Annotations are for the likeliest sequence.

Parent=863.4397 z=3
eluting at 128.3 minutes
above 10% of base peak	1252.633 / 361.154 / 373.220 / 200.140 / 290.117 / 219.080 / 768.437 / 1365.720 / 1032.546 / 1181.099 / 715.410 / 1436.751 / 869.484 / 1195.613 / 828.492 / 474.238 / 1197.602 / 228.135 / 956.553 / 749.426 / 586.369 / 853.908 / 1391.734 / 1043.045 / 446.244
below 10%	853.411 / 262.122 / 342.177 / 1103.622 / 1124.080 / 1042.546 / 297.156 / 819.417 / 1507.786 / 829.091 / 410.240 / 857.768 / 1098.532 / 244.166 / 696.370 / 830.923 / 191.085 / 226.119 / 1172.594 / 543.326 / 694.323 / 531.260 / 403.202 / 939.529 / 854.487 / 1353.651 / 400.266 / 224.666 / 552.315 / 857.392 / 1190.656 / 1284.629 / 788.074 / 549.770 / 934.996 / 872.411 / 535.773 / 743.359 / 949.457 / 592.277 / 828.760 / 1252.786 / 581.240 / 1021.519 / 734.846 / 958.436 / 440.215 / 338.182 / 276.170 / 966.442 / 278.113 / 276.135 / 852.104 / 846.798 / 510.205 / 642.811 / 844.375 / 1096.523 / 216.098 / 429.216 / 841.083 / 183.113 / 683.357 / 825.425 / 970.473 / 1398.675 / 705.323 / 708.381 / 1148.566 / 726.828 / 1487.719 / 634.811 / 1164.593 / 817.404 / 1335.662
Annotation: y2 (244.166), y3 (400.266), y5 (586.369), y6 (715.410), y7 (828.492), y8 (956.553), y9 (1103.622), y9^2 (552.315), y10 (1190.656), y12 (1391.734), y12^2 (696.370), y16^2 (934.996), y18^2 (1042.546), y19^2 (1124.080), y20^2 (1181.099), b2 (228.135), b3 (342.177), b5 (592.277), b7 (857.392), b9 (1098.532), b9^2 (549.770), b10 (1197.602), b11 (1284.629), b12 (1398.675), b13^2 (743.359), y8-NH3 (939.529), y20-NH3^2 (1172.594), b13-NH3^2 (734.846), b15-NH3^2 (872.411), a2 (200.140), precursor-NH3^3 (857.768), y18^2 iso1 (1043.045)
Candidate peptides:
  NINYSQHQLVSNSFQIESVRPK	90%
Modified residues: none
Formula: C113H178N34O36
Calculated monoisotopic mass: 2587.3143 Da
Error: -6.6 ppm
Share of listed intensity explained: 31%
Cleavages seen: 17 of 21
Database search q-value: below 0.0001
Protein: Eukaryotic translation initiation factor 2-alpha kinase (PEK, Q9NIV1)
Location: 853-874
Species: Drosophila melanogaster
Order not fixed by the main ion series: N1-I2, Q8-L9, S18-V19, P21-K22
Likely interfering peptide: M[+15.9949]AAAIGYYTPQGIPTR/2 at m/z 863.43, with b2 (219.080), b3 (290.117), b4 (361.154), y3 (373.220), b5 (474.238), b6 (531.260), y5 (543.326), b7 (694.323), y7 (768.437), y8 (869.484), b9 (958.436), y9 (1032.546), y10 (1195.613), y11 (1252.633), b13 (1353.651), y12 (1365.720), y13 (1436.751), y14 (1507.786)

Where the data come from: Sample source (organism): Drosophila melanogaster. Sample details: strain: S2R+; material: cells; genotype: control knockdown (lacZ dsRNA). Digestion of the proteins employed trypsin. Instrument: Q Exactive Plus (fragmentation by HCD).